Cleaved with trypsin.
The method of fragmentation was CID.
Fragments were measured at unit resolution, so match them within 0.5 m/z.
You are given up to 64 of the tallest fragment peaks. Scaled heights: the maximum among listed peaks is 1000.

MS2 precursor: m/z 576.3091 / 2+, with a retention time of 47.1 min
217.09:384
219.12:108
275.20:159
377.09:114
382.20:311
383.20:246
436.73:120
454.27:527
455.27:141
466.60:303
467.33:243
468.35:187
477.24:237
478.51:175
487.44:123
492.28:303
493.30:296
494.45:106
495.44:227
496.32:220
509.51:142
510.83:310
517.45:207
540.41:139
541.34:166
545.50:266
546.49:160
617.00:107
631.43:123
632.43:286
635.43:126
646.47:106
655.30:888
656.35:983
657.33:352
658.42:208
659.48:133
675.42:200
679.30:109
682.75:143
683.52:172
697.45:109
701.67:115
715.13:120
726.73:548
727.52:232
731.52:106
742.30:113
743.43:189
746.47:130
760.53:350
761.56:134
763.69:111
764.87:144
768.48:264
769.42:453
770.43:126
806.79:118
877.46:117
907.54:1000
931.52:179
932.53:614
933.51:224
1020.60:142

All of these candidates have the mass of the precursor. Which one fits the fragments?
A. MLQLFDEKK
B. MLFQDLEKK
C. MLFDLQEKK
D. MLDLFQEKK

Answer: B
Tally of matched b and y ions: 6 for A, 10 for B, 7 for C and 7 for D.

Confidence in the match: 0.99
Matched peaks: y2 = 275.20; y4 = 517.45; y5 = 632.43; y6 = 760.53; y7 = 907.54; y7(2+) = 454.27; y8 = 1020.60; y8(2+) = 510.83; b5 = 635.43; b7 = 877.46; y6-NH3 = 743.43; a2 = 217.09; y6 M+1 = 761.56